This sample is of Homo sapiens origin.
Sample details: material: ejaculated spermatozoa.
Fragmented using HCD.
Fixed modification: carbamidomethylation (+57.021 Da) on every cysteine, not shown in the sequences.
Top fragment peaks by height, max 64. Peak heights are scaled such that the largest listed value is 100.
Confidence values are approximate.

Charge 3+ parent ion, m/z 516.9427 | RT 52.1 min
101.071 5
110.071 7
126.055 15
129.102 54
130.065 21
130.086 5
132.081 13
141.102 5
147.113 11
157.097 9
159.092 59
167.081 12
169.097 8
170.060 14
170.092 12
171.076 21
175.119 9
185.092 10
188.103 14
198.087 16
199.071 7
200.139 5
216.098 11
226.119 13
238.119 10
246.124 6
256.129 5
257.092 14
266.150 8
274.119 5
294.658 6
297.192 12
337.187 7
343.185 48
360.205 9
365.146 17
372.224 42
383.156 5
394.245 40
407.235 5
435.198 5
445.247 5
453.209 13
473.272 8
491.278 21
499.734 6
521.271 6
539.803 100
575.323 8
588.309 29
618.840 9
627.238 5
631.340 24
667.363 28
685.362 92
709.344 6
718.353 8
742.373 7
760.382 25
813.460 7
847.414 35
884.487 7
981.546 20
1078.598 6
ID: QSPSAPPAKPPSTQR
Probability correct: 0.99
Formula: C66H109N21O22; Error: +0.4 ppm; Neutral mass: 1547.806 Da; Order taken from the database: Q1-S2, P11-Q14
Ion assignments:
101.071 5 a1
110.071 7 ?
126.055 15 ?
129.102 54 ?
130.065 21 ?
130.086 5 ?
132.081 13 ?
141.102 5 int. AP-CO
147.113 11 ?
157.097 9 int. SP-CO
159.092 59 ?
167.081 12 int. SP-H2O
169.097 8 int. AP
170.060 14 ?
170.092 12 ?
171.076 21 ?
175.119 9 y1
185.092 10 int. SP
188.103 14 a2
198.087 16 b2-H2O
199.071 7 b2-NH3
200.139 5 int. AK
216.098 11 b2
226.119 13 ?
238.119 10 int. PSA-H2O
246.124 6 ?
256.129 5 int. PSA
257.092 14 ?
266.150 8 int. APP
274.119 5 ?
294.658 6 y5++
297.192 12 int. PAK
337.187 7 int. APPA
343.185 48 y6++
360.205 9 ?
365.146 17 ?
372.224 42 ?
383.156 5 b4-NH3
394.245 40 int. PPAK
407.235 5 y7++
435.198 5 ?
445.247 5 y13+++
453.209 13 b5-H2O
473.272 8 ?
491.278 21 y9++
499.734 6 ?
521.271 6 b11-NH3++
539.803 100 y10++
575.323 8 y11++
588.309 29 y5
618.840 9 y12++
627.238 5 ?
631.340 24 ?
667.363 28 y13++
685.362 92 y6
709.344 6 ?
718.353 8 b8-H2O
742.373 7 ?
760.382 25 ?
813.460 7 y7
847.414 35 ?
884.487 7 y8
981.546 20 y9
1078.598 6 y10
Likely interfering peptide: WSEGTTPQK (2+), giving 147.113: y1; 274.119: b2; 372.224: y3; 473.272: y4; 631.340: y6; 760.382: y7; 847.414: y8